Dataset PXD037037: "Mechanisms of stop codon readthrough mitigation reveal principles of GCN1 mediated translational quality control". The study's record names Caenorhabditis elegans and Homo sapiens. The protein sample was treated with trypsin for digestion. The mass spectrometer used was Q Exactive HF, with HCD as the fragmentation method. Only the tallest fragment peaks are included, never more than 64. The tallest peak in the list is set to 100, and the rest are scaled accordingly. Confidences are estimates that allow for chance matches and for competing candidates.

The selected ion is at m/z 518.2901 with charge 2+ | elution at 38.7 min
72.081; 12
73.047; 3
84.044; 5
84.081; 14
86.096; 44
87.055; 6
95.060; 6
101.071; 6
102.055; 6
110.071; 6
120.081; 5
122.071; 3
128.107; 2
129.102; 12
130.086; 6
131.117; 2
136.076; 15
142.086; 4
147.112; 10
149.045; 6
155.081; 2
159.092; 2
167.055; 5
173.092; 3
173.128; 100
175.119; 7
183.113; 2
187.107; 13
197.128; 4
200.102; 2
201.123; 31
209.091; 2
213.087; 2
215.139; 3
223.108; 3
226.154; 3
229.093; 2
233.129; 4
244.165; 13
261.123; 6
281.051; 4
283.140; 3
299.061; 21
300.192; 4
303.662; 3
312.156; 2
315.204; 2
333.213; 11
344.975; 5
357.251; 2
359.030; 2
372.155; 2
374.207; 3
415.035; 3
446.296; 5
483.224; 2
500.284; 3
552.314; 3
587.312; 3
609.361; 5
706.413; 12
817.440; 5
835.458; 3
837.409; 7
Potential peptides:
1. SIEPYLK(+58.01)K | likely
Peak assignments:
147.112  y1 +K
333.213  y2 +K(+58.01)
446.296  y3 +L
609.361  y4 +Y
706.413  y5 +P
835.458  y6 +E
201.123  b2 +SI
129.102  y1-H2O
130.086  y1-NH3
315.204  y2-H2O
817.440  y6-H2O
183.113  b2-H2O
312.156  b3-H2O
173.128  a2
233.129  int(PY-CO)
261.123  int(PY)
300.192  int(LK(+58.01))
374.207  int(PYL)
84.044  immonium E-H2O
84.081  immonium K-NH3
86.096  immonium L/I
102.055  immonium E
136.076  immonium Y